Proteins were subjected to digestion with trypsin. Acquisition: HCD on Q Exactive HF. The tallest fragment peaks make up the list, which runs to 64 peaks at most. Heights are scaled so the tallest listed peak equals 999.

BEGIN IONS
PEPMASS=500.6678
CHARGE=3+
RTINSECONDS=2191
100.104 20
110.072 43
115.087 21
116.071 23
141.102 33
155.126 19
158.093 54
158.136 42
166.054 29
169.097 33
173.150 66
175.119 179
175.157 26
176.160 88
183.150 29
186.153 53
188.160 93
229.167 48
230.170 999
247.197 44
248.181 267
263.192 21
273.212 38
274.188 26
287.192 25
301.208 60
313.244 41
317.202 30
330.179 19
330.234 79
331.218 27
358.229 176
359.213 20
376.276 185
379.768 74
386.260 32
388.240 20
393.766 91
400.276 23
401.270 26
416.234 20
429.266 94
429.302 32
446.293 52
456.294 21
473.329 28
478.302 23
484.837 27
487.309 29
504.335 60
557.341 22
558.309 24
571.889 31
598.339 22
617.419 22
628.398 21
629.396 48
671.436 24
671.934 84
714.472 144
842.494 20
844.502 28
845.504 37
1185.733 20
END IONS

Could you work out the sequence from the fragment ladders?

With m/z 500.6678 and charge 3+, the precursor has a neutral mass of 1498.982 Da.

Starting from water plus a proton (19.018), the y series reads from the C-terminus:
y1 376.276: +357.258 = K(+229.16)
y2 504.335: +128.059 = Q
y3 617.419: +113.084 = L/I
y4 714.472: +97.053 = P
Taking the last y ion from MH+ leaves 785.52 = a stretch that the mass alone does not identify

Stepping through the b ions from the N-terminus, beginning from a proton (1.007):
b1 358.229: +357.222 = Q with the terminal +229.16
b2 429.266: +71.037 = A

The complement of y 714.472 lies 357.26 from b 429.266: K(+229.16)

The spectrum matches [+229.1629]-QAK[+229.1629]PLQK[+229.1629], whose calculated mass is 1498.980 Da. The ladders do not distinguish L from I.

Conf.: 0.99
Ions assigned:
- y1, 376.276
- y2, 504.335
- y3, 617.419
- y4, 714.472
- y6²⁺, 571.889
- b1, 358.229
- b2, 429.266
- b3²⁺, 393.766
- y2-NH3, 487.309
- a1, 330.234
- a2, 401.270
- intact tag, 230.170